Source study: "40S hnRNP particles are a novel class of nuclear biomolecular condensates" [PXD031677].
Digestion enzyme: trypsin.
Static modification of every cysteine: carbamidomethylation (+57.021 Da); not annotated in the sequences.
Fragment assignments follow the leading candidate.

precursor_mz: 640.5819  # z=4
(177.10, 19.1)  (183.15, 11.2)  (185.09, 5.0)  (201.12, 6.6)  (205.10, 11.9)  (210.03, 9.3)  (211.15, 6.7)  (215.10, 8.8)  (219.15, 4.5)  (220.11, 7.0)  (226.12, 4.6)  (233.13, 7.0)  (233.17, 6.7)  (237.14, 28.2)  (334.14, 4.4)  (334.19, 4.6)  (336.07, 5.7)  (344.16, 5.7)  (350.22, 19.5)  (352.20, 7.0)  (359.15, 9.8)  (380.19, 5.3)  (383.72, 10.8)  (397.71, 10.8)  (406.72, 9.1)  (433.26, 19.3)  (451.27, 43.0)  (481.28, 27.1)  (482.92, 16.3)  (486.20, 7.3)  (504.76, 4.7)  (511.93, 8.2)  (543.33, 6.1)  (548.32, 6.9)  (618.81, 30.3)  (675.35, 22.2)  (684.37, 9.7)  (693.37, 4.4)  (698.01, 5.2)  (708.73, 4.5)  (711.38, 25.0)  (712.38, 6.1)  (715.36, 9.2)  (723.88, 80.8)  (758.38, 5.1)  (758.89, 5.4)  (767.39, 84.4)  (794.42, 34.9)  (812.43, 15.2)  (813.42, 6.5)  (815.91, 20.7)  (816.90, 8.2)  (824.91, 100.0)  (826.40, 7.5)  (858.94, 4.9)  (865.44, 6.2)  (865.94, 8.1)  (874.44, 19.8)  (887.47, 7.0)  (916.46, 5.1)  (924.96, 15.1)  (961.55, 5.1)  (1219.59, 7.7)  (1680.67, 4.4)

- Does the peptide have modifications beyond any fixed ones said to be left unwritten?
  No, none to report.

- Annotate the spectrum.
  961.55 y7; 481.28 y7²⁺; 618.81 y9²⁺; 675.35 y10²⁺; 723.88 y11²⁺; 482.92 y11³⁺; 767.39 y12²⁺; 511.93 y12³⁺; 824.91 y13²⁺; 874.44 y14²⁺; 924.96 y15²⁺; 237.14 b2; 350.22 b3; 451.27 b4; 548.32 b5; 711.38 b6; 812.43 b7; 406.72 b7²⁺; 684.37 y5-NH3; 1219.59 y9-NH3; 715.36 y11-NH3²⁺; 758.89 y12-NH3²⁺; 815.91 y13-H2O²⁺; 865.44 y14-H2O²⁺; 916.46 y15-NH3²⁺; 433.26 b4-H2O; 693.37 b6-H2O; 794.42 b7-H2O; 397.71 b7-H2O²⁺; 504.76 b9-H2O²⁺; 183.15 PI-CO internal; 185.09 SP internal; 201.12 TV internal; 211.15 PI internal; 215.10 VD internal; 334.19 HLT-H2O internal; 352.20 HLT internal; 486.20 PICD internal; 865.94 y14-H2O²⁺+i

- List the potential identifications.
  VHLTPYTVDSPICDFLELQRR
Assignment confidence: 99%
Competing matches: none

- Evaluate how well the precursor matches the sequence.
  Theory gives m/z 640.5811; the error is then +1.3 ppm.

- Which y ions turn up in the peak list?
  y7, y9, y10, y11, y12, y13, y14 and y15.

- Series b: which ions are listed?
  b2, b3, b4, b5, b6 and b7.